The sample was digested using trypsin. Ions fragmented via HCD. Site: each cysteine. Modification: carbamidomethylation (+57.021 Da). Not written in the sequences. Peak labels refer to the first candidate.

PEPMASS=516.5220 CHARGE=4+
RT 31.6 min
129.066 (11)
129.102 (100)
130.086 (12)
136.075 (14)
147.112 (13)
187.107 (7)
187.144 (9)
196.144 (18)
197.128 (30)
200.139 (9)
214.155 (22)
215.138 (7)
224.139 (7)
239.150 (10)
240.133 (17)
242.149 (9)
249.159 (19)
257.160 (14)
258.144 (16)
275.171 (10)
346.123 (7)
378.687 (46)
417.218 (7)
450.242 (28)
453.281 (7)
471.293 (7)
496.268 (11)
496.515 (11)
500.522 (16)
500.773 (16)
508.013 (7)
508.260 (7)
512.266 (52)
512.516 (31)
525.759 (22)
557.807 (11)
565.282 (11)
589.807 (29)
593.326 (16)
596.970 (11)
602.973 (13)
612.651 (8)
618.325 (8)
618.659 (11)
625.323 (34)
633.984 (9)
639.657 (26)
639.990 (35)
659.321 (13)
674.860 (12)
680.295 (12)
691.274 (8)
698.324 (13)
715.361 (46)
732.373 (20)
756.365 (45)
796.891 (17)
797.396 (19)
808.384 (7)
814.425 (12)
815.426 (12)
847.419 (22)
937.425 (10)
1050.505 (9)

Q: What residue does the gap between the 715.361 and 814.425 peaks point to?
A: The residue mass of valine (V) is 99.068, which matches the gap of 99.064.

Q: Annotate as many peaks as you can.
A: 147.112 y1 | 275.171 y2 | 680.295 y5 | 808.384 y6 | 937.425 y7 | 1050.505 y8 | 525.759 y8 2+ | 589.807 y9 2+ | 625.323 y10 2+ | 417.218 y10 3+ | 674.860 y11 2+ | 450.242 y11 3+ | 732.373 y12 2+ | 796.891 y13 2+ | 847.419 y14 2+ | 565.282 y14 3+ | 602.973 y15 3+ | 257.160 b2 | 471.293 b4 | 715.361 b6 | 814.425 b7 | 596.970 b15 3+ | 639.657 b16 3+ | 129.102 y1-H2O | 130.086 y1-NH3 | 258.144 y2-NH3 | 557.807 y9-CH4SO 2+ | 593.326 y10-CH4SO 2+ | 239.150 b2-H2O | 240.133 b2-NH3 | 453.281 b4-H2O | 797.396 b7-NH3 | 500.522 p-CH4SO 4+ | 512.266 p-NH3 4+ | 187.144 internal LT-CO | 197.128 internal LT-H2O | 200.139 internal AK | 214.155 internal QL-CO | 215.138 internal LT | 242.149 internal QL | 346.123 internal TED | 500.773 p-CH4SO 4+ M+1 | 512.516 p-NH3 4+ M+1 | 639.990 b16 3+ M+1 | 815.426 b7 M+1

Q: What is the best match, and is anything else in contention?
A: KQLTEDVAKLEKEM(ox)EQK, probability 0.99

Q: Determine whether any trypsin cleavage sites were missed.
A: After K1, K9 and K12; 3 in total.

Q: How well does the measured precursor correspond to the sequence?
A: Error -1.3 ppm vs. calculated m/z 516.5227.

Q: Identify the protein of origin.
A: Deubiquitinase OTUD6B (OTUD6B, Q8N6M0), residues 46 to 62.

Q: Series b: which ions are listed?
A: b2, b4, b6, b7, b15 and b16.